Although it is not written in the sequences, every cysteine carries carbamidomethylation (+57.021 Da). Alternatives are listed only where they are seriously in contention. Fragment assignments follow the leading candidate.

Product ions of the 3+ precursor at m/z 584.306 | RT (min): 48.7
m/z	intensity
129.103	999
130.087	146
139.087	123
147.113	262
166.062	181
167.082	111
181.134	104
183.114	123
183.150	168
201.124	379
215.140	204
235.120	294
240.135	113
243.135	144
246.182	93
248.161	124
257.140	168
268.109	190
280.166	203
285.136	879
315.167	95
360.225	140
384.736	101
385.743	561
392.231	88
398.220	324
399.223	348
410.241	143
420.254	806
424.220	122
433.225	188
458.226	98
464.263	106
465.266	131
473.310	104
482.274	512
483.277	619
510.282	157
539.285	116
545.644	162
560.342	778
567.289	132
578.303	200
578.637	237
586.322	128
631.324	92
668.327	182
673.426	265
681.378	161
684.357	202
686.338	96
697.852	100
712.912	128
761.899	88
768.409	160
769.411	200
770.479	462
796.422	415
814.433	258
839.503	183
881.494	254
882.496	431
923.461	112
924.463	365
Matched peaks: 147.11 (y1+ +K); 246.18 (y2+ +V); 360.23 (y3+ +N); 473.31 (y4+ +I); 560.34 (y5+ +S); 673.43 (y6+ +I); 770.48 (y7+ +P); 385.74 (y7++); 697.85 (y12++); 761.90 (y13++ +K); 686.34 (b6+); 814.43 (b7+ +K); 129.10 (y1-H2O+); 130.09 (y1-NH3+); 839.50 (y8-H3PO4+); 420.25 (y8-H3PO4++); 712.91 (y13-H3PO4++); 410.24 (b4-H2O+); 539.29 (b5-H2O+); 668.33 (b6-H2O+); 796.42 (b7-H2O+); 201.12 (a2+); 578.30 (p-H2O+++); 578.64 (p-NH3+++); 315.17 (int. SIN); 458.23 (int. KAEE)
Putative peptide: EVKAEEKS[+79.9663]PISINVK
Posterior probability: 99%
Molecular formula: C73H128N19O28P | Calculated monoisotopic mass: 1749.8914 Da | Matched intensity: 47% | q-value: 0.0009 | Species: Homo sapiens | Precursor neutral mass: 1749.896 Da | Residues whose order the peaks leave open: E1-V2, A4-E6

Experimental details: Origin (species): Homo sapiens. The sample: strain: A375 melanoma cell line; material: cells; extract: streptavidin enrichment of biotinylated proteins. Proteins were subjected to digestion with trypsin. Fragmentation was carried out by HCD, with Q Exactive as the instrument.